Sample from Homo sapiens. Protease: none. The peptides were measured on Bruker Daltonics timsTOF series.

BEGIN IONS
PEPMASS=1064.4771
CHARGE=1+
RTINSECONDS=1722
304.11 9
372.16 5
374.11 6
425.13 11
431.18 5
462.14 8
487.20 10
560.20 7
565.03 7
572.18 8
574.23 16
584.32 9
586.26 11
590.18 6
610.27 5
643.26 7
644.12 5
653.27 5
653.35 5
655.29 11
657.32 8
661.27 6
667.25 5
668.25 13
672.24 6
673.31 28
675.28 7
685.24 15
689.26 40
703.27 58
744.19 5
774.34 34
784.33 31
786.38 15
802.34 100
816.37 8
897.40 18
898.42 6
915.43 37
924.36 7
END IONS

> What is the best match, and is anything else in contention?
  IEEDSEVLM - 99%

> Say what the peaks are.
internal-EED 374.11 | internal-DSEV 431.18 | b4 487.20 | b5 574.23 | a6 675.28 | b6 703.27 | a7 774.34 | b7-H2O 784.33 | b7 802.34 | b8-H2O 897.40 | b8-H2O 13C 898.42 | b8 915.43

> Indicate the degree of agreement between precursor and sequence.
Calc. m/z 1064.4816, error -4.2 ppm.

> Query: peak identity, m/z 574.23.
For m/z 574.23, the assignment is b5: the first 5 residues (IEEDS), charge 1+.

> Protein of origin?
Protein CutA (CUTA, O60888), residues 113 to 121.